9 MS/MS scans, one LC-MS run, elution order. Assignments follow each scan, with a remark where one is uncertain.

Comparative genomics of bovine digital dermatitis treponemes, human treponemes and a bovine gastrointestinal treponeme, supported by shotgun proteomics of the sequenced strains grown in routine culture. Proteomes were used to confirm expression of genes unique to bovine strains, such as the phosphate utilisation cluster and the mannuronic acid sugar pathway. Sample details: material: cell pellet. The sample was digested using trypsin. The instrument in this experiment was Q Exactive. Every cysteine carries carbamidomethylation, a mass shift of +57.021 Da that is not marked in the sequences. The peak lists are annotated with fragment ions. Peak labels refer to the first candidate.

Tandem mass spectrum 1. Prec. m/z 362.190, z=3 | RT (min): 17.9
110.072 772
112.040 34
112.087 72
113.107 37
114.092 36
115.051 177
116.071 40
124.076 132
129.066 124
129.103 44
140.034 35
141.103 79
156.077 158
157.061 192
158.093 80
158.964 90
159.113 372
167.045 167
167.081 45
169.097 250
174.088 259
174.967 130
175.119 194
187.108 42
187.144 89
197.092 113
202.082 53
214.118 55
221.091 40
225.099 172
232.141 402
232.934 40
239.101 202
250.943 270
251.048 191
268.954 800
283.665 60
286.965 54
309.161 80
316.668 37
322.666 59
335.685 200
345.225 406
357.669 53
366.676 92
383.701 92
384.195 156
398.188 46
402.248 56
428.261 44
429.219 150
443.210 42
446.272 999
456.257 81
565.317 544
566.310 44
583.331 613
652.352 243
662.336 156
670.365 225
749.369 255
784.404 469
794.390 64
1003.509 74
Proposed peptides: unknown

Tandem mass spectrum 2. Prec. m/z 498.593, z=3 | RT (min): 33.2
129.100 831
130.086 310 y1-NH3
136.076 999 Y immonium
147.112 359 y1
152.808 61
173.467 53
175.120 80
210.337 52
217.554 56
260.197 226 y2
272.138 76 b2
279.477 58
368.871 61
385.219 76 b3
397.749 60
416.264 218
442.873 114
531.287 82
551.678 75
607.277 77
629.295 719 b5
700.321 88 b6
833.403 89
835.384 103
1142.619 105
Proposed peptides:
1. RDLEDAYKQDLK [0.95]
PTMs: none | Elemental formula: C64H104N18O23

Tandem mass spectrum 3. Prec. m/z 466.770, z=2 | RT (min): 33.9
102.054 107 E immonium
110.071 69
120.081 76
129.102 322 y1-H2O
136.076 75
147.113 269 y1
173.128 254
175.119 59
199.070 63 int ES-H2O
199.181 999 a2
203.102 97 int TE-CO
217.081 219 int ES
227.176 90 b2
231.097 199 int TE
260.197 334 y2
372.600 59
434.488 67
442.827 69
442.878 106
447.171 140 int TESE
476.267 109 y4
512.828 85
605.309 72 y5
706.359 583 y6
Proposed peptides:
1. LITESELK [0.90]
PTMs: none | Elemental formula: C41H73N9O15

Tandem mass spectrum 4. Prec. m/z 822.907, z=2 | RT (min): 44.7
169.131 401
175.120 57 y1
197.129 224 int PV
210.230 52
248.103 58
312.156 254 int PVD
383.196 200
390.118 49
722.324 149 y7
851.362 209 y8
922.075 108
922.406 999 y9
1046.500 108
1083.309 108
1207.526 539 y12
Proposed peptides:
1. AGIPVDAVAENGSMASR [0.90]
PTMs: none | Elemental formula: C67H113N21O25S

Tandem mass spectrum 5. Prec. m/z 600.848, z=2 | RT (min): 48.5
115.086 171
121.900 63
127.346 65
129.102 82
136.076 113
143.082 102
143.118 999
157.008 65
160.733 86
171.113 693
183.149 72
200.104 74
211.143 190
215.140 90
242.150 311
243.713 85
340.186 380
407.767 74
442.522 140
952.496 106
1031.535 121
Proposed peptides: no peptide assigned

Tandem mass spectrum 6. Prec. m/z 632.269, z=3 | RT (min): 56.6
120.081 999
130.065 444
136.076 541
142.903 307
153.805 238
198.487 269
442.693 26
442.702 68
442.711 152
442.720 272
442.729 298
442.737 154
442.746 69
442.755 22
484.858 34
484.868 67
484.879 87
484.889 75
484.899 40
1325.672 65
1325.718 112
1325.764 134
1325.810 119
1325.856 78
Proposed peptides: not identified

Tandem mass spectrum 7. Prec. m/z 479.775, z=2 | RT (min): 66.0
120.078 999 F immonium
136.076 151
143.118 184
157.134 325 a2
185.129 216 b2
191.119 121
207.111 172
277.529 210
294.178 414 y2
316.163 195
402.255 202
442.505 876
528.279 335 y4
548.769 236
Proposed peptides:
1. IAFVSFFK [0.50]
2. anything else [0.50]

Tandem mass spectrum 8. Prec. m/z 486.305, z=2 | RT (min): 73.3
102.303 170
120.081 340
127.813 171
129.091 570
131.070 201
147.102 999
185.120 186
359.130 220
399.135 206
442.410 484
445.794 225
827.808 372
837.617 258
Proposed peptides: unassigned

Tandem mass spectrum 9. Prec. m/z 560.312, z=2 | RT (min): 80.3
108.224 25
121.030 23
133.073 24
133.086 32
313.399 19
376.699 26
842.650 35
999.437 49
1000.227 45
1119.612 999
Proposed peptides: unknown